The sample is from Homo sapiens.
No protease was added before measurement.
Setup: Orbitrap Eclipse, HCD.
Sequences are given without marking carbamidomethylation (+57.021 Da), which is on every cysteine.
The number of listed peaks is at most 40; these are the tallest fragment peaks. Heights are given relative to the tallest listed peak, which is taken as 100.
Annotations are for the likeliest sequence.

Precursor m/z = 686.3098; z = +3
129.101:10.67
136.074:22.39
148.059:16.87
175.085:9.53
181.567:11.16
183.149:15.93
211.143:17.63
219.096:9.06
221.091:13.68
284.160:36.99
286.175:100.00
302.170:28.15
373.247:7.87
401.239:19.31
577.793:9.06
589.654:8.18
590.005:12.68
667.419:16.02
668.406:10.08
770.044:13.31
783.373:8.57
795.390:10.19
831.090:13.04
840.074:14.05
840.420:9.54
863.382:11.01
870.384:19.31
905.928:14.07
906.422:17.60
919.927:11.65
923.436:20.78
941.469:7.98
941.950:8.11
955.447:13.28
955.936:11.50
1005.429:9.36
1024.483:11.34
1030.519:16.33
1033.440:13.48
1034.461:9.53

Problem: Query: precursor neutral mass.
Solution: Neutral mass: 2055.908 Da; formula: (m/z − 1.00728) × 3.

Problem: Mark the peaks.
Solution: y1 +E (148.059), y2 +A (219.096), y6 (795.390), y8 +GA (923.436), y9 +T (1024.483), b7 (870.384), b8 +Y (1033.440), b13^2 (783.373), b14^2 +C (863.382), b15^2 +L (919.927), b16^2 +A (955.447), y8-17 (906.422), Y immonium (136.074)

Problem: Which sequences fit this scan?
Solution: SNERYYGYTGAFRCLAE [99%]

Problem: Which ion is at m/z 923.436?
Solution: m/z 923.436 is labelled y8, which refers to the last 8 residues (GAFRCLAE), charge 1+.

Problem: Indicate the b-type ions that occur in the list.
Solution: b7, b8, b13, b14, b15 and b16.

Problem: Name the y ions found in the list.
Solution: y1, y2, y6, y8 and y9.